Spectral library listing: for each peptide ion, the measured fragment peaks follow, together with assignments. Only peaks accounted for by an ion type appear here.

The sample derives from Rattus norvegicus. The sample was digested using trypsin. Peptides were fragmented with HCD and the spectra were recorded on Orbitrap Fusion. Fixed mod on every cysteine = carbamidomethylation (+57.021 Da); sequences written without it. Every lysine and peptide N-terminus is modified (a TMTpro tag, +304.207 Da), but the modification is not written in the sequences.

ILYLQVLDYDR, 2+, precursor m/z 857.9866
136.076 [15] imm. Y
158.092 [12] y1-NH3
175.119 [94] y1
242.150 [9] internal-LQ
249.160 [7] internal-LY-CO
273.119 [10] y2-NH3
277.155 [5] internal-LY
290.146 [5] y2
305.214 [48] intact tag
341.218 [6] internal-LQV
390.239 [5] internal-LYL
390.303 [40] a1
418.298 [86] b1
436.182 [5] y3-NH3
453.209 [100] y3
518.297 [5] internal-LYLQ
531.382 [52] b2
568.236 [10] y4
694.446 [26] b3
807.529 [10] b4
935.588 [8] b5
1021.532 [5] y8
1034.657 [5] b6
1184.593 [5] y9
1297.679 [7] y10
Confidence: firm

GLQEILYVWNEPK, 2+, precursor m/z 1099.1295
136.076 [12] imm. Y
305.214 [41] intact tag
362.236 [20] b1
447.324 [6] a2
451.320 [90] y1
475.320 [10] b2
548.372 [100] y2
603.379 [19] b3
677.414 [12] y3
704.428 [8] a4
732.421 [39] b4
791.458 [9] y4
845.505 [35] b5
958.589 [29] b6
977.538 [13] y5
1093.661 [6] a7
1121.654 [18] b7
1122.654 [22] b7 isotope
1220.720 [12] b8
Confidence: firm

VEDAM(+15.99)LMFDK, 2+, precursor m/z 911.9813
120.081 [7] imm. F
305.214 [81] intact tag
376.288 [30] a1
404.283 [44] b1
451.320 [100] y1
533.325 [22] b2
566.346 [22] y2
620.357 [8] a3
648.352 [58] b3
691.393 [6] a4
713.414 [26] y3
719.389 [38] b4
802.425 [27] b5-CH4SO
844.455 [18] y4
866.423 [14] b5
879.982 [73] precursor-CH4SO 2+
915.510 [22] b6-CH4SO
957.539 [5] y5
979.503 [9] b6
1040.575 [11] y6-CH4SO
1046.550 [16] b7-CH4SO
1111.614 [11] y7-CH4SO
1226.639 [7] y8-CH4SO
1308.645 [15] b9-CH4SO
1355.684 [7] y9-CH4SO
Confidence: firm

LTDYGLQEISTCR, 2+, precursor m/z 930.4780
175.119 [25] y1
258.108 [11] internal-QE
262.085 [6] internal-TC
305.215 [43] intact tag
318.123 [21] y2-NH3
335.150 [7] y2
390.304 [35] a1
418.299 [54] b1
419.171 [7] y3-NH3
436.197 [9] y3
484.275 [6] internal-LQEI
506.202 [8] y4-NH3
519.346 [12] b2
523.229 [18] y4
634.373 [54] b3
636.313 [34] y5
765.356 [9] y6
797.436 [11] b4
854.458 [32] b5
893.414 [8] y7
921.472 [6] precursor-H2O 2+
939.548 [6] a6
967.542 [20] b6
1006.498 [10] y8
1063.519 [18] y9
1095.600 [9] b7
1208.574 [6] y10-H2O
1224.642 [15] b8
1226.583 [100] y10
1341.612 [14] y11
1442.657 [32] y12
Confidence: firm